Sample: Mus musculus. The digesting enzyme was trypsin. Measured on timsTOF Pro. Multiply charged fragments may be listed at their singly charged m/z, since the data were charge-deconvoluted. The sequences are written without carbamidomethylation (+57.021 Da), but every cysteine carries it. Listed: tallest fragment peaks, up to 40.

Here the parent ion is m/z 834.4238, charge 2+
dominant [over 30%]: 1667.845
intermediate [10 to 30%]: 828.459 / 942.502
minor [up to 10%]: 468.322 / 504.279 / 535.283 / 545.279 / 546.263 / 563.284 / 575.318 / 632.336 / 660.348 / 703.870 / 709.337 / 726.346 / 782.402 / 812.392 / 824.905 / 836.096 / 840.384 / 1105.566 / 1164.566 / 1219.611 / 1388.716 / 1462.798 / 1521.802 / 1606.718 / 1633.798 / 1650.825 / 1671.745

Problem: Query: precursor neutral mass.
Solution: 1666.833 Da. Working: subtract the proton mass 1.00728 from the m/z, then multiply by 2.

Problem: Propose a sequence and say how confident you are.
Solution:
1) FNSK[hydroxyisobutyryl]YNPVGASELR (90%)

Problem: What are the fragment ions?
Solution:
- y4, 504.279
- y5, 575.318
- y6, 632.336
- y8, 828.459
- y9, 942.502
- y10, 1105.566
- y11 2+, 660.348
- y12 2+, 703.870
- b4, 563.284
- b5, 726.346
- b6, 840.384
- b10, 1164.566
- y12-H2O, 1388.716
- b4-H2O, 545.279
- b4-NH3, 546.263
- a6, 812.392
- prec, 1667.845

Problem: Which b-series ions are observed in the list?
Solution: b4, b5, b6 and b10.

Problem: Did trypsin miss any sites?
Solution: No missed cleavages.